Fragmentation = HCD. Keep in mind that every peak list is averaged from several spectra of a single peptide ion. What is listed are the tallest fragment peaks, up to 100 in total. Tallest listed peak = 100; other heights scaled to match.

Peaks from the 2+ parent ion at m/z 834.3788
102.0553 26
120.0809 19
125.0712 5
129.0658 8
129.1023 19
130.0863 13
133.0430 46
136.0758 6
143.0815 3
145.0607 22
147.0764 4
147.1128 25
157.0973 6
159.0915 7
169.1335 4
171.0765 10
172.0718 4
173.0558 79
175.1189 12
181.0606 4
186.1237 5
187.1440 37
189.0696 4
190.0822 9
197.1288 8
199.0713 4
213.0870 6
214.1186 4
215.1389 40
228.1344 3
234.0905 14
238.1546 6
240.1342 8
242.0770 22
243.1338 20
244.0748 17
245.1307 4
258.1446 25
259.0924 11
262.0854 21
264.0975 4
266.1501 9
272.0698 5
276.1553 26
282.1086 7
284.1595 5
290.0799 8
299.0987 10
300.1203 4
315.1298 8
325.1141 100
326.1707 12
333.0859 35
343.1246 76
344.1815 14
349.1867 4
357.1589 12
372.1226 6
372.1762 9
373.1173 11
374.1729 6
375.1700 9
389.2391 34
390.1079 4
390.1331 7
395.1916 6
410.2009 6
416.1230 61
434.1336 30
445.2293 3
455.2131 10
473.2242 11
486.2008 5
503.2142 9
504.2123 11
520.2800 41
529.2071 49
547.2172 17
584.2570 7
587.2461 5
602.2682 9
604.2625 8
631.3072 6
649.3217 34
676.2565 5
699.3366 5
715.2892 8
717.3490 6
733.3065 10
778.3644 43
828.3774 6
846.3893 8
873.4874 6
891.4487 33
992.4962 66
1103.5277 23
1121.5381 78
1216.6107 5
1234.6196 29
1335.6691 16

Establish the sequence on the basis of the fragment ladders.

Precursor neutral mass is 1666.743 Da (m/z 834.3788, charge state 2+).

From a start of water plus a proton (19.018), the y ions read from the C-terminal end:
y1 147.1128: +128.0950 = K
y2 276.1553: +129.0425 = E
y3 389.2391: +113.0838 = L/I
y4 520.2800: +131.0409 = M
y5 649.3217: +129.0417 = E
y6 778.3644: +129.0427 = E
y7 891.4487: +113.0843 = L/I
y8 992.4962: +101.0475 = T
y9 1121.5381: +129.0419 = E
y10 1234.6196: +113.0815 = L/I
y11 1335.6691: +101.0495 = T
What remains between the final y ion and the whole peptide (MH+)? 332.08 = a gap of unknown composition

From the N-terminus, the b series, with one proton (1.007) as its origin:
b ion 173.0558: +172.0485 = a gap that may be D + G (this step gives no order)
b ion 333.0859: +160.0301 = a gap that may be C + G (this step gives no order)
b ion 434.1336: +101.0477 = T
b ion 547.2172: +113.0836 = L/I
b ion 676.2565: +129.0393 = E

The steps fix [gap 172.0485][gap 160.0301]TLETLEEMLEK, where a mass stands for residues that they leave open. L stands for leucine or isoleucine, which have the same mass.

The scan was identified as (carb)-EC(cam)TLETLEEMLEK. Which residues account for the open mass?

(carb)-E accounts for the 172.0485 gap (calc. 172.048).
C(cam) accounts for the 160.0301 gap (calc. 160.031).
The whole peptide comes to 1666.743 Da, against 1666.743 measured.

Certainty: very strong
Peaks accounted for: 173.0558 b1, 1121.5381 y9, 992.4962 y8, 416.1230 b3-18, 529.2071 b4-18, 133.0430 imm C(cam), 778.3644 y6, 520.2800 y4, 215.1389 int. TL, 187.1440 int. TL-28, 333.0859 b2, 389.2391 y3, 649.3217 y5, 891.4487 y7, 434.1336 b3, 1234.6196 y10, 276.1553 y2, 102.0553 imm E, 258.1446 y2-18, 147.1128 y1, 1103.5277 y9-18, 145.0607 a1, 262.0854 int. C(cam)T, 243.1338 int. LE, 129.1023 y1-18, 244.0748 int. C(cam)T-18, 547.2172 b4, 1335.6691 y11, 234.0905 int. C(cam)T-28, 344.1815 int. TLE, 130.0863 y1-17, 357.1589 int. C(cam)TL-18, 326.1707 int. TLE-18, 473.2242 int. ETLE, 259.0924 int. EE, 504.2123 int. C(cam)TLE, 372.1762 int. LEE, 375.1700 int. C(cam)TL, 503.2142 int. LEEM, 197.1288 int. TL-18, 390.1331 int. EEM, 374.1729 int. EML, 631.3072 y5-18, 372.1226 int. EEM-18, 1216.6107 y10-18, 676.2565 b5, 245.1307 int. ML, 445.2293 int. TLET